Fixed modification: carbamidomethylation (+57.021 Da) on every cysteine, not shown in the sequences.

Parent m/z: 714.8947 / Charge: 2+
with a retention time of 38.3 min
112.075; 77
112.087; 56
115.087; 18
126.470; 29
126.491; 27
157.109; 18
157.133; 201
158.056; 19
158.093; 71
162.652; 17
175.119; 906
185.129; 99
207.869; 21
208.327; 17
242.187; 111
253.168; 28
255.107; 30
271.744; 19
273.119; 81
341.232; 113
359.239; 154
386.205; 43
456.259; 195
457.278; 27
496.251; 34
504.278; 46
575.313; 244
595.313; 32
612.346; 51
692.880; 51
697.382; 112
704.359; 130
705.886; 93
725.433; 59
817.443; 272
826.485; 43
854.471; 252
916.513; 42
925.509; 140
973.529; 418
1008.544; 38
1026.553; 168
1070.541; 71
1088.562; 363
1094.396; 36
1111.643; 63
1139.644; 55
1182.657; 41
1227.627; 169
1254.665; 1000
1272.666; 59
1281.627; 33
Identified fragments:
175.119,y1 +R
504.278,y4 +TLD
575.313,y5 +A
704.359,y6 +E
817.443,y7 +I
916.513,y8 +V
973.529,y9 +G
1088.562,y10 +D
185.129,b2 +AI
341.232,b3 +R
456.259,b4 +D
612.346,b6 +GV
725.433,b7 +I
854.471,b8 +E
925.509,b9 +A
1026.553,b10 +T
1139.644,b11 +L
1254.665,b12 +D
157.109,y1-H2O
158.093,y1-NH3
273.119,y2-NH3
386.205,y3-NH3
1070.541,y10-H2O
1227.627,y11-NH3
496.251,b5-NH3
595.313,b6-NH3
1008.544,b10-H2O
157.133,a2
826.485,a8
1111.643,a11
705.886,p-H2O++
112.087,immonium R-NH3
Call: AIRDGVIEATLDR
Chance of being right: 99%
Intensity explained: 86%
Bond coverage: 11 of 12
Protein match: PCI domain-containing protein (SMACR_03664, A0A8S9A1V5)
Residues: 456-468
Taxon: Sordaria macrospora
Residues the ladder does not order: A1-I2

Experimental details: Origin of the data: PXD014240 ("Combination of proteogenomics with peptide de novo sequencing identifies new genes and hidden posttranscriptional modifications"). Species: Sordaria macrospora. Recorded for this sample: strain: R19027 (wild type); genotype: wild type; genome: PRJNA391581; material: mycelium; time: 7 days; medium: BMM liquid medium; method: trypsin digestion, pH 8. Enzyme used for proteolysis: trypsin.